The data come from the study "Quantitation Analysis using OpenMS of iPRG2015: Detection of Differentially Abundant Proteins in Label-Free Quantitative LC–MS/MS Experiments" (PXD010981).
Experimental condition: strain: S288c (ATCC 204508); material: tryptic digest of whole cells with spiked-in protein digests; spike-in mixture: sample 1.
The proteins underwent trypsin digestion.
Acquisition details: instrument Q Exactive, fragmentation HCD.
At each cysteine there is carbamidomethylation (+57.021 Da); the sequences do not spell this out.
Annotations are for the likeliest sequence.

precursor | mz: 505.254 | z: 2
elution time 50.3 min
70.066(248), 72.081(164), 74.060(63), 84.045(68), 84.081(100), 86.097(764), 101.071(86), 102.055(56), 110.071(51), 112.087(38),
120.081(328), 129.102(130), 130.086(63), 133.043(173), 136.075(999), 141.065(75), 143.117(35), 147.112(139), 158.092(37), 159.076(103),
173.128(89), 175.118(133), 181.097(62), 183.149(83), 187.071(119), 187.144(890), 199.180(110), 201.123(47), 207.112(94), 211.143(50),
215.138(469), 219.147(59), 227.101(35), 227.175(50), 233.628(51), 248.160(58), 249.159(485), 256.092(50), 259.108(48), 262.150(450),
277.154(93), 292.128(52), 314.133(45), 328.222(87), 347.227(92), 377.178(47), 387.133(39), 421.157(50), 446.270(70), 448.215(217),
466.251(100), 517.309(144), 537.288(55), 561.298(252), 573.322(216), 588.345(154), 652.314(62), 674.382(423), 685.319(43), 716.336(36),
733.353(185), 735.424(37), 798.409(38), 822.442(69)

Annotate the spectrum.
147.112 = y1; 347.227 = y3; 573.322 = y5; 733.353 = y6; 277.154 = b2; 129.102 = y1-H2O; 130.086 = y1-NH3; 249.159 = a2; 314.133 = int. PES; 387.133 = int. CPE; 70.066 = imm. P; 84.045 = imm. E-H2O; 84.081 = imm. K-NH3; 86.097 = imm. L/I; 102.055 = imm. E; 133.043 = imm. C(cam); 136.075 = imm. Y

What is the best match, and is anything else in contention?
YLCPESLK
Certainty: firm